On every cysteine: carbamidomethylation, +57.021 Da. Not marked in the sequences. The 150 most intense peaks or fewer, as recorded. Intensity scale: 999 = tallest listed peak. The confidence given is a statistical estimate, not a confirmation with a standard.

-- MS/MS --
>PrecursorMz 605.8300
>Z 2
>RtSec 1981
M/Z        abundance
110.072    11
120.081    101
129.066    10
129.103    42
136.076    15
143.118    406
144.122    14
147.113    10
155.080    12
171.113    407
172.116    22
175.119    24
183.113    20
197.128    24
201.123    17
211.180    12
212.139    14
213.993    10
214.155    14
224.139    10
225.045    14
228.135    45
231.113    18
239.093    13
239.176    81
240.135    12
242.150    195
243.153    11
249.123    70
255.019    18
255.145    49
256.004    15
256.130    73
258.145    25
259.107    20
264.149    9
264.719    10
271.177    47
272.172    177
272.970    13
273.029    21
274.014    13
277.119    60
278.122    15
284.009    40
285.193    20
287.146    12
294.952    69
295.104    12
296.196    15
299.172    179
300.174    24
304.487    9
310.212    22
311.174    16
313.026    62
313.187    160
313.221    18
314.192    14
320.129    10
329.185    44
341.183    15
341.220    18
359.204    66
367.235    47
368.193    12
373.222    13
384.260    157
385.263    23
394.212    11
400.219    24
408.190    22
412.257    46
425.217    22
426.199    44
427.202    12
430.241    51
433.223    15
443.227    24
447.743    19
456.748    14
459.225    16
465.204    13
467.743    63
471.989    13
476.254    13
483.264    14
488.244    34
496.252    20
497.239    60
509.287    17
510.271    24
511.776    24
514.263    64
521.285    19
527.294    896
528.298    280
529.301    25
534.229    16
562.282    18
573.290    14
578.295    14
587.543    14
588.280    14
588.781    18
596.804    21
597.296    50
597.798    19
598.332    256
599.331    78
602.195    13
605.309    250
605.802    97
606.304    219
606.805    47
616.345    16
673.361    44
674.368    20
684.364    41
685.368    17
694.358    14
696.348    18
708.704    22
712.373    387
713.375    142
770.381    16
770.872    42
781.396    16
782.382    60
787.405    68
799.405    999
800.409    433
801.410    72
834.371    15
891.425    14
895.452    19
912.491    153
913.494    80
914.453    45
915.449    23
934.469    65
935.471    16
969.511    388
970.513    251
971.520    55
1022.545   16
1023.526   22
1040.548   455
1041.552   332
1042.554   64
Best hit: AVAGLSNAPGTPR (almost certain, 99%)
Molecular formula: C51H87N17O17
Bonds covered: 11 of 12
From protein: Single-stranded DNA-binding protein 4 (SSBP4, Q9BWG4)
Position in protein: 345-357
Order taken from the database: A1-V2
Fragment ions: 129.066 = int. AG, 143.118 = a_2, 144.122 = a_2+i, 155.080 = int. PG, 171.113 = b_2, 172.116 = b_2+i, 175.119 = y_1, 183.113 = int. LS-H2O, 201.123 = int. LS, 214.155 = a_3, 224.139 = b_3-H2O, 228.135 = int. VAG, 240.135 = int. GLS-H2O, 242.150 = b_3, 243.153 = b_3+i, 255.145 = y_2-NH3, 256.130 = int. PGT, 258.145 = int. GLS, 271.177 = a_4, 272.172 = y_2, 299.172 = b_4, 300.174 = b_4+i, 341.220 = int. VAGL, 373.222 = y_3, 384.260 = a_5, 385.263 = a_5+i, 412.257 = b_5, 430.241 = y_4, 447.743 = y_9-H2O^2, 456.748 = y_9^2, 476.254 = y_10-H2O^2, 509.287 = y_5-H2O, 510.271 = y_5-NH3, 511.776 = y_11-H2O^2, 527.294 = y_5, 528.298 = y_5+i, 529.301 = y_5+2i, 598.332 = y_6, 599.331 = y_6+i, 684.364 = b_8, 685.368 = b_8+i, 694.358 = y_7-H2O, 712.373 = y_7, 713.375 = y_7+i, 781.396 = y_8-H2O, 782.382 = y_8-NH3, 799.405 = y_8, 800.409 = y_8+i, 801.410 = y_8+2i, 912.491 = y_9, 913.494 = y_9+i, 969.511 = y_10, 970.513 = y_10+i, 971.520 = y_10+2i, 1022.545 = y_11-H2O, 1023.526 = y_11-NH3, 1040.548 = y_11, 1041.552 = y_11+i, 1042.554 = y_11+2i

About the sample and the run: The sample is from Homo sapiens. The technique used to fragment the peptides was HCD.